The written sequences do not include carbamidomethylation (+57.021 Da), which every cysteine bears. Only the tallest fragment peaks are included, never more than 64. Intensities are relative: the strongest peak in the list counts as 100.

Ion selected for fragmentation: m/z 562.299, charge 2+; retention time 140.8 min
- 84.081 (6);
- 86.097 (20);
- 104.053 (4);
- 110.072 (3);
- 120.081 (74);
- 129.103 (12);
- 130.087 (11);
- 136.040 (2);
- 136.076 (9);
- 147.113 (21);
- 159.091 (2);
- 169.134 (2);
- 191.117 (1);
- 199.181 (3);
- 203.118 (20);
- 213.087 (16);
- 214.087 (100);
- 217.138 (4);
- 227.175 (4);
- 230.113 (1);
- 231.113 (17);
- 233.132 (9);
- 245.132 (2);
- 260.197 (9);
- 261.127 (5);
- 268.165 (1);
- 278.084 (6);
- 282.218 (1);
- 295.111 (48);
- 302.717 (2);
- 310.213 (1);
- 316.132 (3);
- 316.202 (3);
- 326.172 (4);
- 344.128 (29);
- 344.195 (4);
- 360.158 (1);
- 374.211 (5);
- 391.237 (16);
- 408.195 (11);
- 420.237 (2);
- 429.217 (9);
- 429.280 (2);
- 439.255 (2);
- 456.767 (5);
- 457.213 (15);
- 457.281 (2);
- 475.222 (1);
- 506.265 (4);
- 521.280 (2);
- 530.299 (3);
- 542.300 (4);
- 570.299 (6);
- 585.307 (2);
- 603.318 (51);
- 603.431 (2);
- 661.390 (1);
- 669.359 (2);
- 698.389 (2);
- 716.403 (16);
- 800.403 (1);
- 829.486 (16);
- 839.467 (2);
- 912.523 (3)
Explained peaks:
| m/z | ion |
|---|---|
| 84.081 | Imm-K-NH3 |
| 86.097 | Imm-L/I |
| 104.053 | Imm-M |
| 120.081 | Imm-F |
| 129.103 | y1-H2O |
| 130.087 | y1-NH3 |
| 147.113 | y1 |
| 199.181 | internal IL-CO |
| 213.087 | internal PD |
| 217.138 | internal ML-CO |
| 227.175 | internal IL |
| 231.113 | b2-CH4SO |
| 233.132 | internal M(+15.99)I-CO |
| 245.132 | internal ML |
| 260.197 | y2 |
| 261.127 | internal M(+15.99)I |
| 295.111 | b2 |
| 326.172 | internal LPD |
| 344.128 | internal PDM |
| 344.195 | b3-CH4SO |
| 360.158 | internal DML |
| 374.211 | y3-NH3 |
| 391.237 | y3 |
| 408.195 | b3 |
| 439.255 | internal ILPD |
| 457.213 | internal LPDM |
| 457.281 | b4-CH4SO |
| 506.265 | y4 |
| 521.280 | b4 |
| 530.299 | p-CH4SO^2+ |
| 585.307 | y5-H2O |
| 603.318 | y5 |
| 669.359 | b6-CH4SO |
| 698.389 | y6-H2O |
| 716.403 | y6 |
| 800.403 | b7-CH4SO |
| 829.486 | y7 |
| 912.523 | y8-CH4SO |
Best candidate: FM(+15.99)ILPDMLK (confidence 0.99)
Modifications: oxidation on M2
Molecular formula: C52H86N10O13S2
Calculated monoisotopic mass: 1122.5817 Da
Explained intensity: 70%
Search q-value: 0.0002
From protein: Small nuclear ribonucleoprotein Sm D3 (snr-1, Q17348)
Location: 71-79
Protein's organism: Caenorhabditis elegans
Observed mass: 1122.583 Da
Order not shown by the fragments: F1-M2

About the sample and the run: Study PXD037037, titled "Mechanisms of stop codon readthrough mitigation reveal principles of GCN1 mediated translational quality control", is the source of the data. Organisms in this study: Caenorhabditis elegans and Homo sapiens. The proteins had been digested by trypsin. Spectra were recorded on Q Exactive HF using HCD fragmentation.